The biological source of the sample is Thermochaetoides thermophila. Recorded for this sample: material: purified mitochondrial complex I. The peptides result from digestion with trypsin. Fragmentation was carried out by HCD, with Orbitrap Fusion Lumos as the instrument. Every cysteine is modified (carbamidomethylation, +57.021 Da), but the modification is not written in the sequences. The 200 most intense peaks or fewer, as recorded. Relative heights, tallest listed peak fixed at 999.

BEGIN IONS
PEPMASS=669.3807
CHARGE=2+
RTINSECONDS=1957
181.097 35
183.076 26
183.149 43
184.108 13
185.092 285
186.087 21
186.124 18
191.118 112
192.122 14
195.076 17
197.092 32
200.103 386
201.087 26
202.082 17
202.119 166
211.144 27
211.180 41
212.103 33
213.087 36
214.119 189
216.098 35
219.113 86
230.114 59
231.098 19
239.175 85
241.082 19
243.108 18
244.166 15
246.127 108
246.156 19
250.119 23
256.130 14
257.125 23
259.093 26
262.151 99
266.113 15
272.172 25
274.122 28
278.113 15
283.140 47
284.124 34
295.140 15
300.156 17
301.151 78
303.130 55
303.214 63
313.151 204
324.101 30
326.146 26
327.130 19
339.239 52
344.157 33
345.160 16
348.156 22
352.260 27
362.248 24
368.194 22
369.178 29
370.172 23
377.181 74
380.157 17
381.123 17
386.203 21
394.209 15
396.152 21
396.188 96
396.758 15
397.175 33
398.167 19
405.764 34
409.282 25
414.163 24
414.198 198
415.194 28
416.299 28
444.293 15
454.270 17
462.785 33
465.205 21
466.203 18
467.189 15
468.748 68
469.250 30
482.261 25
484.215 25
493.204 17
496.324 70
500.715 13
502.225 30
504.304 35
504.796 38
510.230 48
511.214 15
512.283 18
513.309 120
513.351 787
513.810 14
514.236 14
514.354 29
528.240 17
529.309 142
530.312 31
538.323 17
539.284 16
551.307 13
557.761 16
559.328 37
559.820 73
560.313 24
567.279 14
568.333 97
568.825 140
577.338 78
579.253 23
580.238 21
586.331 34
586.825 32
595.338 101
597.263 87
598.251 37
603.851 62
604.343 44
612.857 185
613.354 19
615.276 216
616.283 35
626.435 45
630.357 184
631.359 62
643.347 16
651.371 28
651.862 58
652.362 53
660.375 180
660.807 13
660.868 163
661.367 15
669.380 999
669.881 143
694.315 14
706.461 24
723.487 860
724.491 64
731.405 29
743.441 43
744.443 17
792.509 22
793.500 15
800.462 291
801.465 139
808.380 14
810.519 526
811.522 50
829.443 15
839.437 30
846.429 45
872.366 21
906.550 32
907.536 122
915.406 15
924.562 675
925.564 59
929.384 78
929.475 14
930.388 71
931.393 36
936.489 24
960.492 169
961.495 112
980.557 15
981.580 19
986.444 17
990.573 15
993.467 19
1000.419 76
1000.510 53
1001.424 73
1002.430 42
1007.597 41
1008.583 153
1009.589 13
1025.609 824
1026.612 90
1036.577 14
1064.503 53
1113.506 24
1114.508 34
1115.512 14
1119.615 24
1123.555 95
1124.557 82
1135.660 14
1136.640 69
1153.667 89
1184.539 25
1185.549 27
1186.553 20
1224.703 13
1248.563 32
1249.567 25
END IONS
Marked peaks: y2 = 303.214; y3 = 416.299; y4 = 513.351; y5 = 626.435; y6 = 723.487; y6++ = 362.248; y7 = 810.519; y7++ = 405.764; y8 = 924.562; y8++ = 462.785; y9 = 1025.609; y9++ = 513.309; y10 = 1153.667; y10++ = 577.338; y11 = 1224.703; y11++ = 612.857; b2 = 185.092; b3 = 313.151; b4 = 414.198; b5 = 528.240; b6 = 615.276; y4-NH3 = 496.324; y6-NH3 = 706.461; y7-H2O = 792.509; y7-NH3 = 793.500; y7-H2O++ = 396.758; y8-H2O = 906.550; y8-NH3 = 907.536; y8-NH3++ = 454.270; y9-H2O = 1007.597; y9-NH3 = 1008.583; y9-H2O++ = 504.304; y9-NH3++ = 504.796; y10-H2O = 1135.660; y10-NH3 = 1136.640; y10-H2O++ = 568.333; y10-NH3++ = 568.825; y11-H2O++ = 603.851; y11-NH3++ = 604.343; b3-H2O = 295.140; b4-H2O = 396.188; b4-NH3 = 397.175; b5-H2O = 510.230; b5-NH3 = 511.214; b6-H2O = 597.263; b6-NH3 = 598.251; b7-H2O = 694.315; b8-NH3 = 808.380; a4 = 386.203; parent-H2O++ = 660.375; parent-NH3++ = 660.868; parent++ = 669.380; internal PI-CO = 183.149; internal AQ = 200.103; internal NS = 202.082; internal QT-CO = 202.119; internal PI = 211.144; internal QT-H2O = 212.103; internal TN = 216.098; internal QT = 230.114; internal AQT-H2O = 283.140; internal AQT = 301.151; internal TNS = 303.130; internal QTN-H2O = 326.146; internal PLK = 339.239; internal QTN = 344.157; internal AQTN = 415.194; internal QTN isotope = 345.160; y9++ isotope = 513.810; y4 isotope = 514.354; y11++ isotope = 613.354; b6 isotope = 616.283; parent-NH3++ isotope = 661.367; parent++ isotope = 669.881; y6 isotope = 724.491; y7 isotope = 811.522; y8 isotope = 925.564; y9-NH3 isotope = 1009.589; y9 isotope = 1026.612
Candidate peptides:
1) [Acetyl]-AAQTNSPIPLKR (prob. 0.99)
Elemental formula: C58H100N18O18 | Theoretical neutral mass: 1336.7463 Da | Precursor error: +0.4 ppm | Matched intensity: 66% | Cleavages seen: 10 of 11 | Source protein: Putative dynein light chain protein (CTHT_0045940, G0S9H8) | Location: 2-13 | Taxon: Chaetomium thermophilum